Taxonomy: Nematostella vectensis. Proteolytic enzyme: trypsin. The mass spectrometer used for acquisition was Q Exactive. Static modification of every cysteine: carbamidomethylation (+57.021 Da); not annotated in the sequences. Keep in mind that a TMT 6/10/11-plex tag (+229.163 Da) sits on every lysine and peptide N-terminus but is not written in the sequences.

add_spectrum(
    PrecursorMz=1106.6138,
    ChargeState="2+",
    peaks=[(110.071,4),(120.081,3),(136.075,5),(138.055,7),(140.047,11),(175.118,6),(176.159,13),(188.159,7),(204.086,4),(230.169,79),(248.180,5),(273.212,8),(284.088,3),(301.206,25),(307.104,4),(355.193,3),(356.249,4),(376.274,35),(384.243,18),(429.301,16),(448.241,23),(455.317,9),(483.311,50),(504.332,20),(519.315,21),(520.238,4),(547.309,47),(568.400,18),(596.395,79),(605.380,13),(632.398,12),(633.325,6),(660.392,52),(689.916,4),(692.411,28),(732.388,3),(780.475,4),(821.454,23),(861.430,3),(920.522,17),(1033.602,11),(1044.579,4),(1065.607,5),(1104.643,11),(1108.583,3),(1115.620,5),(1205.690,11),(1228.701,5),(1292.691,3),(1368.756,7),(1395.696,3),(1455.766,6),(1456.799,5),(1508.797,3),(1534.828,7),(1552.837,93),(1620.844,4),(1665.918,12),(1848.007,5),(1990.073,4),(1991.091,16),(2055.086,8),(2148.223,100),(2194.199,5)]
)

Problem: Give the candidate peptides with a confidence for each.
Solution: {"AM(ox)VIPSYTALVESTQK": 0.99}

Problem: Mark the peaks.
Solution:
136.08  imm Y
230.17  cleaved tag
273.21  a1
301.21  b1
376.27  y1
384.24  b2-CH4SO
448.24  b2
483.31  b3-CH4SO
504.33  y2
519.32  a3
520.24  int. PSYTA
547.31  b3
596.40  b4-CH4SO
605.38  y3
632.40  a4
633.33  int. PSYTAL
660.39  b4
692.41  y4
780.48  b6-CH4SO
821.45  y5
920.52  y6
1033.60  y7
1104.64  y8
1108.58  b8
1115.62  b9-CH4SO
1205.69  y9
1368.76  y10
1534.83  y12-H2O
1552.84  y12
1665.92  y13

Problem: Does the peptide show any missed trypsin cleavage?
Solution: Missed cleavages: none.